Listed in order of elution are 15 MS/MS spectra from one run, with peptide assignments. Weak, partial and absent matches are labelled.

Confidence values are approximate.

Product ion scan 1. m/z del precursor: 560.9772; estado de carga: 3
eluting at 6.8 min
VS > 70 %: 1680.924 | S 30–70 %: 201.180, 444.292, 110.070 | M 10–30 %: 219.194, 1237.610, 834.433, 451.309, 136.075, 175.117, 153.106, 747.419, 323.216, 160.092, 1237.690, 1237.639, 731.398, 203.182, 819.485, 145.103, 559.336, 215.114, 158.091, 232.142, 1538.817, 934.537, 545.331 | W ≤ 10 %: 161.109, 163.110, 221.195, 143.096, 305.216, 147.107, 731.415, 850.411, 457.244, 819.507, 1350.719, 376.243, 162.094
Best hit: [iTRAQ8plex]-RTEGVSSTDIVGR
P(correct): 99%
Peak annotations:
158.091 y1-NH3
175.117 y1
215.114 y2-NH3
232.142 y2
305.216 intact tag
444.292 y4
545.331 b2-NH3
731.398 b4-NH3
834.433 y8
934.537 b6
1237.639 b9
1350.719 b10
1680.924 parent

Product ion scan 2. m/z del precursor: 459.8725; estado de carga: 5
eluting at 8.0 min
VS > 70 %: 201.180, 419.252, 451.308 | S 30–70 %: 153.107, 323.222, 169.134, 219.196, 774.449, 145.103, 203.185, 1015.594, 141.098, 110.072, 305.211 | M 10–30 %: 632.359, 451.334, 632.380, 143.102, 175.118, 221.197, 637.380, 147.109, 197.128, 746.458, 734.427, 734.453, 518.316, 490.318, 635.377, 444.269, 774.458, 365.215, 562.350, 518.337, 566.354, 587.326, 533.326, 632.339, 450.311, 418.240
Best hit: [iTRAQ8plex]-NVNPVVSDK[iTRAQ8plex]PADK[iTRAQ8plex]
P(correct): 99%
Peak annotations:
305.211 intact tag
419.252 b1
451.308 y1
490.318 a2
518.316 b2
566.354 y2
632.359 b3
632.380 y6-H2O(2+)
637.380 y3
734.427 y4

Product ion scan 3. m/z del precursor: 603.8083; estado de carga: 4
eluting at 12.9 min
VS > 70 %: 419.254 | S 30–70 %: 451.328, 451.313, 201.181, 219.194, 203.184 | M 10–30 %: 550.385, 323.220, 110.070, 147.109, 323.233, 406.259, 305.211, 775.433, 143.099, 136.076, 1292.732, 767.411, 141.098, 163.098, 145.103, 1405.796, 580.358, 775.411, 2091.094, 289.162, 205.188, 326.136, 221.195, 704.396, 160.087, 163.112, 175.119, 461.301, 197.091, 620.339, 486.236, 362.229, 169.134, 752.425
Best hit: [iTRAQ8plex]-NPVSDSPASGATELQLHDNR
P(correct): 60%
Next best: something else (confidence 40%)
Peak annotations:
110.070 imm. H
175.119 y1
289.162 y2
305.211 intact tag
419.254 b1

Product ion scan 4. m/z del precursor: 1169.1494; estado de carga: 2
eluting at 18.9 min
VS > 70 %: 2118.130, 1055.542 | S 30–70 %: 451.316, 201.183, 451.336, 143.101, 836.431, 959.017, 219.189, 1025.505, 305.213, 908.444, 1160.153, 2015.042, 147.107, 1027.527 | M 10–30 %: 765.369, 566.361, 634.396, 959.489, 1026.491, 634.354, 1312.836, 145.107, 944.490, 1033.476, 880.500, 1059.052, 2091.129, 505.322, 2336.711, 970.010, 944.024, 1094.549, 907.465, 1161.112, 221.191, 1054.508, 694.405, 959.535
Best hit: [iTRAQ8plex]-TVEEFDK[iTRAQ8plex]WQDK[iTRAQ8plex]
P(correct): 99%
Peak annotations:
305.213 intact tag
451.316 y1
505.322 b2
694.405 y3
880.500 y4
1025.505 b6
1160.153 parent-H2O(2+)

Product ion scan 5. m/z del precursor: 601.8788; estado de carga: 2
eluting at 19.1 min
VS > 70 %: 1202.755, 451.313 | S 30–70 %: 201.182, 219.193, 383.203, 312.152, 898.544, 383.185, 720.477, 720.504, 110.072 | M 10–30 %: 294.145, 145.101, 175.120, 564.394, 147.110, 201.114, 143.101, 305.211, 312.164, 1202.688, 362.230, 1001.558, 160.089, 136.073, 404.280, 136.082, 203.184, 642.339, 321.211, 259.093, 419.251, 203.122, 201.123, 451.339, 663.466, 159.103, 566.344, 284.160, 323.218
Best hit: [iTRAQ8plex]-NVVAQLVR
P(correct): 90%
Peak annotations:
175.120 y1
305.211 intact tag
419.251 b1
1202.755 parent

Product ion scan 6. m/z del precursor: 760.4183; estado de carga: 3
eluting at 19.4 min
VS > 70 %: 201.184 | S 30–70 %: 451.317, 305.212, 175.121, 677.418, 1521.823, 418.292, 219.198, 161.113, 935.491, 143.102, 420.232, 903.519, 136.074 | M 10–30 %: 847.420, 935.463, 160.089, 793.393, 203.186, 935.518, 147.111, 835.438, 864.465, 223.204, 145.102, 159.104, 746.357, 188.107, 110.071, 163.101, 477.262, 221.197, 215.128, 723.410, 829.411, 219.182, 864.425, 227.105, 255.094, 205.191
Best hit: [iTRAQ8plex]-NDSTAAAIGASLPEPEK[iTRAQ8plex]
P(correct): 90%
Peak annotations:
305.212 intact tag
451.317 y1
677.418 y3
793.393 b5
847.420 b6-NH3
864.425 b6
864.465 y15-H2O(2+)
903.519 y5
935.463 b7

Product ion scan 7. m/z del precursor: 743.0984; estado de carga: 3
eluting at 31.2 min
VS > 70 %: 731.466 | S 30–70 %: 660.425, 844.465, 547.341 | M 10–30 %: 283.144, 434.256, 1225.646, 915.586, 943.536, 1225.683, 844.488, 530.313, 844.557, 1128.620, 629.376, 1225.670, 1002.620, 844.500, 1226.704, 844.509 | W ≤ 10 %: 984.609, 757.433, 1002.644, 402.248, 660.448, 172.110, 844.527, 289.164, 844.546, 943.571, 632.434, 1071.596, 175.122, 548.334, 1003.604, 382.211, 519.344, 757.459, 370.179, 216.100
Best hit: [iTRAQ8plex]-ELIAIASPGQVSQVQLNR
P(correct): 99%
Peak annotations:
175.122 y1
216.100 SQ internal
283.144 PGQ internal
289.164 y2
382.211 PGQV internal
402.248 y3
434.256 b1
519.344 a2
530.313 y4
547.341 b2
629.376 y5
632.434 a3
660.425 b3
731.466 b4
757.433 y6
844.465 y7
844.546 b5
915.586 b6
943.536 y8
984.609 b7-H2O
1002.620 b7
1071.596 y9
1128.620 y10
1225.670 y11

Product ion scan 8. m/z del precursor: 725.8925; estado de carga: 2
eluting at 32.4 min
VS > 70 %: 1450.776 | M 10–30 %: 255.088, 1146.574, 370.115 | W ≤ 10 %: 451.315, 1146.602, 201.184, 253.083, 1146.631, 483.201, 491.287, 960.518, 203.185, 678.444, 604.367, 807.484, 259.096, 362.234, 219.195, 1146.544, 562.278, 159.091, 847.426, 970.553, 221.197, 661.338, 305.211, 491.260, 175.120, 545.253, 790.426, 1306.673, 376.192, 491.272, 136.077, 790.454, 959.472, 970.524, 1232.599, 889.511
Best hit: [iTRAQ8plex]-GELWVWGSGR
P(correct): 90%
Peak annotations:
159.091 imm. W
175.120 y1
305.211 intact tag
362.234 b1
376.192 y4
491.272 b2
545.253 y5-NH3
562.278 y5
604.367 b3
661.338 y6
790.426 b4
847.426 y7
889.511 b5
960.518 y8
1450.776 parent

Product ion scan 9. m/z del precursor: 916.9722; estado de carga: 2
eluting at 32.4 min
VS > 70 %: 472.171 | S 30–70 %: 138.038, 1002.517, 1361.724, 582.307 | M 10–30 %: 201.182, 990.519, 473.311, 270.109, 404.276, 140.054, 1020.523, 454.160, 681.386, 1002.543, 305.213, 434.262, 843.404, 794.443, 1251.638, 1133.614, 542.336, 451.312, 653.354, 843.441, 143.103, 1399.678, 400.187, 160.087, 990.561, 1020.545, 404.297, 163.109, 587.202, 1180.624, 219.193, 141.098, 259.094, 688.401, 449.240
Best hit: [iTRAQ8plex]-EFFDSHLAPFYR
P(correct): 90%
Peak annotations:
305.213 intact tag
434.262 b1
582.307 y4
990.519 y8
1251.638 b8
1399.678 y11

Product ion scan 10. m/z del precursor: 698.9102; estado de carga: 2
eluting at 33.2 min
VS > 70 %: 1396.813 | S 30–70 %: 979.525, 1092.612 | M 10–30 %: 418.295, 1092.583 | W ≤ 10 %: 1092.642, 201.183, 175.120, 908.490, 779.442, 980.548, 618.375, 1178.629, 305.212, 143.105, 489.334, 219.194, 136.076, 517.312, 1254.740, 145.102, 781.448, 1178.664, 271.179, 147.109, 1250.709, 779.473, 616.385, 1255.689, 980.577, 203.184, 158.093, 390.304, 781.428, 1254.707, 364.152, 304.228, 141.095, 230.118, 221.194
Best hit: [iTRAQ8plex]-IAEYVTQLR
P(correct): 99%
Peak annotations:
136.076 imm. Y
158.093 y1-NH3
175.120 y1
271.179 y2-NH3
305.212 intact tag
364.152 AEY internal
390.304 a1
418.295 b1
489.334 b2
517.312 y4
616.385 y5
618.375 b3
779.442 y6
781.448 b4
908.490 y7
979.525 y8
1092.583 b7-NH3
1396.813 parent

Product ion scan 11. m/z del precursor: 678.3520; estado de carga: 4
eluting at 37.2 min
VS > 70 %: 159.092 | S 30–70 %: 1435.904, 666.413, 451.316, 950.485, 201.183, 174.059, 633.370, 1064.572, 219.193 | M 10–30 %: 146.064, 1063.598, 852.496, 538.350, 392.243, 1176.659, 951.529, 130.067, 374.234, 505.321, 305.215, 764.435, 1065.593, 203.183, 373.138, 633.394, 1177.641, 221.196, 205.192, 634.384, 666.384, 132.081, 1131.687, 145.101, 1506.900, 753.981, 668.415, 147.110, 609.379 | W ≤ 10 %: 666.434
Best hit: [Acetyl]-MDDWEDEQIAPIDLNK[iTRAQ8plex]K[iTRAQ8plex]
P(correct): 90%
Peak annotations:
146.064 a1
159.092 imm. W
174.059 b1
305.215 intact tag
373.138 DEQ internal
451.316 y1
753.981 y8(2+)
1435.904 y7

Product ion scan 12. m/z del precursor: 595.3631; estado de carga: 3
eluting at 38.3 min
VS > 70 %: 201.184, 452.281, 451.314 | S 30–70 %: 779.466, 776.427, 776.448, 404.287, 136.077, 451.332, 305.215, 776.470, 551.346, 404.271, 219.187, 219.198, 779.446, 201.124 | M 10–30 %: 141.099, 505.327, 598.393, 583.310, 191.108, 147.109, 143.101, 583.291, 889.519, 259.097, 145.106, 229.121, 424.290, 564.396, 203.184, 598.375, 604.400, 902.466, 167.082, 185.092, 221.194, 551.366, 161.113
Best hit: [iTRAQ8plex]-VTVGDLPSIFK[iTRAQ8plex]
P(correct): 99%
Peak annotations:
305.215 intact tag
404.287 b1
451.314 y1
505.327 b2
598.393 y2
604.400 b3
776.448 b5
889.519 b6

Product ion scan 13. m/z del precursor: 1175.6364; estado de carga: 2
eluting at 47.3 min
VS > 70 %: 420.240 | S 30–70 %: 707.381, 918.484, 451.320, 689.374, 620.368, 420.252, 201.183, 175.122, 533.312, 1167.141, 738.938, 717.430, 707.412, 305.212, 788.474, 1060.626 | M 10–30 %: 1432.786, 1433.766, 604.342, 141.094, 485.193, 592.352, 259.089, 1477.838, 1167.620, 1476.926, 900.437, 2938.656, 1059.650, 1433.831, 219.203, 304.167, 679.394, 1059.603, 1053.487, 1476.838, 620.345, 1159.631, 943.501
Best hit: [iTRAQ8plex]-DLSSPNPFEASLALQTLSR
P(correct): 99%
Peak annotations:
175.122 y1
305.212 intact tag
420.240 b1
592.352 a3
604.342 y5
620.345 b3
679.394 a4
689.374 b4-H2O
707.381 b4
717.430 y6
788.474 y7
918.484 b6
1059.603 y10
1167.141 parent-NH3(2+)
1432.786 y13

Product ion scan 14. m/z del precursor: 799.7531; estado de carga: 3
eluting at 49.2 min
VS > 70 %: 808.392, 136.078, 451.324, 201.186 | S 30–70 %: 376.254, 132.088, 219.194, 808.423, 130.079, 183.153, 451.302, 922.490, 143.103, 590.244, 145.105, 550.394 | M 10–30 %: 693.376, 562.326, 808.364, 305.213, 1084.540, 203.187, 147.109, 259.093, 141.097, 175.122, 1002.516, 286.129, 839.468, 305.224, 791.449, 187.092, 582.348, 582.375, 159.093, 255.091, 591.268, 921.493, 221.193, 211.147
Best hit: [iTRAQ8plex]-AWMDIYTPIYEQMK[iTRAQ8plex]
P(correct): 99%
Peak annotations:
136.078 imm. Y
159.093 imm. W
305.213 intact tag
376.254 b1
451.324 y1
562.326 b2
582.348 y2
693.376 b3
808.392 b4
839.468 y4
921.493 b5
1002.516 y5
1084.540 b6

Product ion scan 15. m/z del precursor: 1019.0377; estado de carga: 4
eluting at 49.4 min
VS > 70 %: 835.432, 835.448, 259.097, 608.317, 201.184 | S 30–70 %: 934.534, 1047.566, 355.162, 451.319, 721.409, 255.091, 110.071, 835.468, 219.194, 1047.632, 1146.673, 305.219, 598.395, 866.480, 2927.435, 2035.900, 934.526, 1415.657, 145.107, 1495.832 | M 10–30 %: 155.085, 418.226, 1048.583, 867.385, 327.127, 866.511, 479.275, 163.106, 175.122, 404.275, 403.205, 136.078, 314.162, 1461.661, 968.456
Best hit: [iTRAQ8plex]-SSEINVLVPGAEPGGDWVEHSLPQQYIHMFK[iTRAQ8plex]
P(correct): 90%
Peak annotations:
110.071 imm. H
136.078 imm. Y
355.162 PGAE internal
451.319 y1
479.275 b2
598.395 y2
608.317 b3
721.409 b4
835.448 b5
866.480 y4
934.526 b6
1146.673 b8
1495.832 y9
2927.435 y23

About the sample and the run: Organism(s): Arachis hypogaea. Conditions of this sample: run type: fraction series; material: shell; extract: high-pH reversed-phase peptide fraction; itraq channels: mixed treatment conditions. The peptides result from digestion with trypsin. The instrument in this experiment was TripleTOF 5600.